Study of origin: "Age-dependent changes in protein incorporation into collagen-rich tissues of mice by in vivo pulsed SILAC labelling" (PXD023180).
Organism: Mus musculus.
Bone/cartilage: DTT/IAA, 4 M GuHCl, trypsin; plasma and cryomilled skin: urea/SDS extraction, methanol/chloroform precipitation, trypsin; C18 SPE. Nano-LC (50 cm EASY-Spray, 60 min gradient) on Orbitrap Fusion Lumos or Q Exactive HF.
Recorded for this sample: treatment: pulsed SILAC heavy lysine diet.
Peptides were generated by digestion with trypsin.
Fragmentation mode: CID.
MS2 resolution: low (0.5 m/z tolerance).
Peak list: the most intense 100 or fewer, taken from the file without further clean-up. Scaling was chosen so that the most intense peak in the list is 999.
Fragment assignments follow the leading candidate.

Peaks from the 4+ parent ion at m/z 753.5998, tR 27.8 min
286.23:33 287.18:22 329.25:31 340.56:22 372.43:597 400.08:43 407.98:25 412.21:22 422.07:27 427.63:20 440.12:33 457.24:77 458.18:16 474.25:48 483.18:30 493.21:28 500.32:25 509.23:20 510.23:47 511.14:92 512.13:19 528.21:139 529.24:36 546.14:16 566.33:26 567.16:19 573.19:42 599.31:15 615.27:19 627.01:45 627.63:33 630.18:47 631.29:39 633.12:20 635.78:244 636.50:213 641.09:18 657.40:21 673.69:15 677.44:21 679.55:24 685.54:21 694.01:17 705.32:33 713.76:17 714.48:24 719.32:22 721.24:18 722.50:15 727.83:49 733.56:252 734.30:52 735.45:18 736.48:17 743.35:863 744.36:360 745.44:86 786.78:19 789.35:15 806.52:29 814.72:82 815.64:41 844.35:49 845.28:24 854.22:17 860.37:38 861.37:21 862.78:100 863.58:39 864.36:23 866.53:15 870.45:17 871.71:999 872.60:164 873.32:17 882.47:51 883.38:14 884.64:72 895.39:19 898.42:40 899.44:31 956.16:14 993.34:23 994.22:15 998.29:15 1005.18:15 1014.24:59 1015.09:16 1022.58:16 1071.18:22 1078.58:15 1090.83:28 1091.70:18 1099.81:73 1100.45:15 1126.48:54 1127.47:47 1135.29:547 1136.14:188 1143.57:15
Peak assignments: no ion series assigned
Interpretation: not identified